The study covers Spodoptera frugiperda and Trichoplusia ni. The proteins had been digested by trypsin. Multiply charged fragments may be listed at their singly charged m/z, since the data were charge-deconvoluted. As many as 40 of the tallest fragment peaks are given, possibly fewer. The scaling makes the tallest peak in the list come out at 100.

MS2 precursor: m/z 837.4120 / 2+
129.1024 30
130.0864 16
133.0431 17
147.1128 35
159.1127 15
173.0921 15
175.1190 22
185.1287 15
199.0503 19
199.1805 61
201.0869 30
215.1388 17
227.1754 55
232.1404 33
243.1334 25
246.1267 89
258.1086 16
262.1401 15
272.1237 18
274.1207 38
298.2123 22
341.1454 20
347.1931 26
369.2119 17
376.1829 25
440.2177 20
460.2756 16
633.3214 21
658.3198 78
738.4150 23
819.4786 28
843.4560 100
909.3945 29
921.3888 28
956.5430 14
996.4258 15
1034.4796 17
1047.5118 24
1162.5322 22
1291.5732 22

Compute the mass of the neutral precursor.
Neutral mass: 1672.809 Da; formula: (m/z − 1.00728) × 2.

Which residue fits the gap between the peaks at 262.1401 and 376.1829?
Delta = 114.0428; match: asparagine (N) (residue mass 114.0429).

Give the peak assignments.
129.1024: y1-H2O; 130.0864: y1-NH3; 133.0431: a1; 147.1128: y1; 246.1267: a2; 262.1401: y2; 274.1207: b2; 369.2119: int. PLSA; 376.1829: y3; 633.3214: y6; 843.4560: y8; 956.5430: y9

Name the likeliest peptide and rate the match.
C(+57.02)LSNNEIPLSAVNDK (0.99)

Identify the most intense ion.
The peak at m/z 843.4560 is the ion y8, which here means the last 8 residues (PLSAVNDK), charge 1+.